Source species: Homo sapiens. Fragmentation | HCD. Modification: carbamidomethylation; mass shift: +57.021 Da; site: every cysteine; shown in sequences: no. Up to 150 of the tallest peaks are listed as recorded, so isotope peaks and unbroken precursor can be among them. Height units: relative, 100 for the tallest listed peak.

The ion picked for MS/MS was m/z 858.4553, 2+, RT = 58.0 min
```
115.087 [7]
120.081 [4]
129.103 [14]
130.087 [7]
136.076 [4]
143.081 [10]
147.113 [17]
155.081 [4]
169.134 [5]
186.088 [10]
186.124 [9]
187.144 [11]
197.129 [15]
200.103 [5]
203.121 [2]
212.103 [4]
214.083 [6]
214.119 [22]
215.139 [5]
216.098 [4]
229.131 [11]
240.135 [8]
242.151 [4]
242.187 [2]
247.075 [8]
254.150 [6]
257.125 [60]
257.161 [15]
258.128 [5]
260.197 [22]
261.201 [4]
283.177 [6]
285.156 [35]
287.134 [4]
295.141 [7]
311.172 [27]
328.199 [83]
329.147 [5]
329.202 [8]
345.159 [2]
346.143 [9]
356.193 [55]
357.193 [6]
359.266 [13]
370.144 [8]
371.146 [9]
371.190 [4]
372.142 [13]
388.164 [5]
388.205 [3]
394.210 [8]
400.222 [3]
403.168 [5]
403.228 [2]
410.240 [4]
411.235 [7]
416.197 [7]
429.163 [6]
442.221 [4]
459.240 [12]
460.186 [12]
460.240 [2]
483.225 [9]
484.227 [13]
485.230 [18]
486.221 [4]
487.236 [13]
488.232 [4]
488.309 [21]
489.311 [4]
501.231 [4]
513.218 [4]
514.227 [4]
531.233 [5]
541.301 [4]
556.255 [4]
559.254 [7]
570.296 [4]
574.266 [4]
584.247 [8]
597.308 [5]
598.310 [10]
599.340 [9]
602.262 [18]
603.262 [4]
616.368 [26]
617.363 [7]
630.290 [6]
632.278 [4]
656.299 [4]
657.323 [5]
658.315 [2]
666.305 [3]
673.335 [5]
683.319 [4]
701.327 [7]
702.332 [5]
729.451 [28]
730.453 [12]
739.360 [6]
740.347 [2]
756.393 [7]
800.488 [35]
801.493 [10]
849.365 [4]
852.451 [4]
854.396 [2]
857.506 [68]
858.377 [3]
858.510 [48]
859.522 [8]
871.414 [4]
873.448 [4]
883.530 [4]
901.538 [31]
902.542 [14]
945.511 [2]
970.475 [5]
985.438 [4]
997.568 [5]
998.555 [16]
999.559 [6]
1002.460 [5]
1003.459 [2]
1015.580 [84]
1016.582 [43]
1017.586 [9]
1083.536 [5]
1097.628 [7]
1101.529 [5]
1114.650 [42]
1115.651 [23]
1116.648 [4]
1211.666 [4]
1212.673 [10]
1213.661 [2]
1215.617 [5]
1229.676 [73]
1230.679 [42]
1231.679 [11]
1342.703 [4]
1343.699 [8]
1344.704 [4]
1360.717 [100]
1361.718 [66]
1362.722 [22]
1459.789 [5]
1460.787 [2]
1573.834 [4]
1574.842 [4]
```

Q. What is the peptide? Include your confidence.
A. AAGGVMDVNTALQEVLK [near certain, 99%]

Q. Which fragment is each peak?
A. 1360.717 y12, 1015.580 y9, 328.199 a5, 1229.676 y11, 1361.718 y12 13C, 257.125 b4, 356.193 b5, 1016.582 y9 13C, 1230.679 y11 13C, 1114.650 y10, 800.488 y7, 285.156 internal-AGGV, 901.538 y8, 729.451 y6, 616.368 y5, 1115.651 y10 13C, 214.119 internal-VN, 260.197 y2, 1362.722 y12 13C2, 488.309 y4, 602.262 b7, 147.113 y1, 998.555 y9-NH3, 902.542 y8 13C, 129.103 y1-H2O, 359.266 y3, 487.236 b6, 460.186 internal-MDVN, 459.240 a6, 730.453 y6 13C, 1231.679 y11 13C2, 229.131 a4, 801.493 y7 13C, 186.088 internal-AGG, 143.081 b2, 1017.586 y9 13C2, 346.143 internal-VMD, 599.340 y5-NH3, 186.124 internal-VN-CO, 247.075 internal-MD, 329.202 a5 13C, 1343.699 y12-NH3, 584.247 b7-H2O, 1097.628 y10-NH3, 115.087 a2, 130.087 y1-NH3, 701.327 b8, 357.193 b5 13C, 999.559 y9-NH3 13C, 258.128 b4 13C, 200.103 b3, 329.147 internal-DVN, 673.335 a8, 1459.789 y13, 403.168 internal-GVMD, 997.568 y9-H2O, 702.332 b8 13C, 1573.834 y15, 216.098 internal-NT, 1344.704 y12-NH3 13C, 1116.648 y10 13C2, 683.319 b8-H2O, 1342.703 y12-H2O, 1211.666 y11-H2O, 574.266 a7, 242.151 internal-LQ, 261.201 y2 13C, 883.530 y8-H2O, 1574.842 y15 13C, 489.311 y4 13C, 603.262 b7 13C, 287.134 internal-NTA, 400.222 internal-NTAL, 242.187 y2-H2O, 345.159 internal-GGVM, 460.240 a6 13C, 1460.787 y13 13C

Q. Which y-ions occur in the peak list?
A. y1, y2, y3, y4, y5, y6, y7, y8, y9, y10, y11, y12, y13 and y15.

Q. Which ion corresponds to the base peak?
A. m/z: 1360.717 | Ion: y12 | Description: the last 12 residues (MDVNTALQEVLK), charge 1+

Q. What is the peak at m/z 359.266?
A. Peak m/z 359.266 -> y3: the last 3 residues (VLK), charge 1+.

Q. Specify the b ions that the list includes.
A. b2, b3, b4, b5, b6, b7 and b8.